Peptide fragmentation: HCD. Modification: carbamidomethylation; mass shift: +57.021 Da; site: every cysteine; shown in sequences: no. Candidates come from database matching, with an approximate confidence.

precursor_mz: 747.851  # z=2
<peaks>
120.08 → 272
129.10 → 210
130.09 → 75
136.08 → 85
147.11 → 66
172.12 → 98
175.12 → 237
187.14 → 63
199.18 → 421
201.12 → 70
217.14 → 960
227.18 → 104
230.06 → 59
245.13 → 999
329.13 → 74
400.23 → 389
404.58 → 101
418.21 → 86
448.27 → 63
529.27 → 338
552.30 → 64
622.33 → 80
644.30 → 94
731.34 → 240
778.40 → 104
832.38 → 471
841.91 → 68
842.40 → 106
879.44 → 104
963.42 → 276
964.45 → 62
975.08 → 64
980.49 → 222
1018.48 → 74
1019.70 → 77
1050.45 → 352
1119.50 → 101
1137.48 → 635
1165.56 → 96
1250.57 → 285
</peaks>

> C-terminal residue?
Residue: arginine (R).

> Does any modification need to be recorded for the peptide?
Negative.

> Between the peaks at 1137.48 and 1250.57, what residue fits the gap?
Delta = 113.09; match: leucine or isoleucine (L/I) (residue mass 113.08).

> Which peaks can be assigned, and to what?
y1 = 175.12 | y3 = 400.23 | y4 = 529.27 | y5 = 644.30 | y6 = 731.34 | y7 = 832.38 | y8 = 963.42 | y9 = 1050.45 | y10 = 1137.48 | y11 = 1250.57 | b2 = 245.13 | a2 = 217.14 | internal LI-CO = 199.18 | internal IS = 201.12 | internal LI = 227.18

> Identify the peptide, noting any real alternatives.
MLISSMTSDEPQR (confident, 99%)

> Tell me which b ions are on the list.
b2.

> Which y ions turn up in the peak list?
y1, y3, y4, y5, y6, y7, y8, y9, y10 and y11.

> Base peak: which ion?
The peak at m/z 245.13 is assigned to b2, which represents the first 2 residues (ML), charge 1+.

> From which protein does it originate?
Protein FAN (NSMAF, Q92636), residues 838 to 850.